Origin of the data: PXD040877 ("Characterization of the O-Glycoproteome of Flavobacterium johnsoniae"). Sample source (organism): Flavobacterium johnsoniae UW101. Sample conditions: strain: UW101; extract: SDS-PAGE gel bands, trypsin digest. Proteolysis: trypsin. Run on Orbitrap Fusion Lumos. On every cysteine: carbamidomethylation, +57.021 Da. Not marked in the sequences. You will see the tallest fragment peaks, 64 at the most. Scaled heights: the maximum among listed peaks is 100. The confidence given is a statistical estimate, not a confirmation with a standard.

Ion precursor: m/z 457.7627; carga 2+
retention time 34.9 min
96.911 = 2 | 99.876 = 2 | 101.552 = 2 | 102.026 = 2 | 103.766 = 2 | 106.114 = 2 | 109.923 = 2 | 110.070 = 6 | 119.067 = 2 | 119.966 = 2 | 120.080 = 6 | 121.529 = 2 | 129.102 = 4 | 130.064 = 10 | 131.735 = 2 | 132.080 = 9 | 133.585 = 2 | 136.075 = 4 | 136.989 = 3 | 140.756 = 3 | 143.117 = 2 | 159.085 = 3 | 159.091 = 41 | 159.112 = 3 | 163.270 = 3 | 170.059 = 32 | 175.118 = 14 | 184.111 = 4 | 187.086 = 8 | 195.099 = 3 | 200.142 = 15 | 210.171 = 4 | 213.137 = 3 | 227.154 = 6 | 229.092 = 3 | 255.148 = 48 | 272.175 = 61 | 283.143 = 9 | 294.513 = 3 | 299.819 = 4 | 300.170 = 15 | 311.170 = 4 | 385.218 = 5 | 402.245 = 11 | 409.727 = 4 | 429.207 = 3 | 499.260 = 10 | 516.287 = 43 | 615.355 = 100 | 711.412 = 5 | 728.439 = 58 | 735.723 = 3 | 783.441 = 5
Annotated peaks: 159.09 (immonium W), 175.12 (y1), 229.09 (internal NGG), 272.18 (a2), 300.17 (b2), 385.22 (y4-NH3), 402.25 (y4), 499.26 (y5-NH3), 516.29 (y5), 615.36 (y6), 711.41 (y7-NH3), 728.44 (y7)
Matches:
1) WLVNGGLR - 99%
Mods: none
Calculated mass: 913.5134 Da
Precursor mass error: -2.8 ppm
Explained intensity: 61%
Cleavages seen: 5 of 7
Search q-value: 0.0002
Protein: TonB-dependent receptor (Fjoh_3901, A5FD15)
Residues: 460-467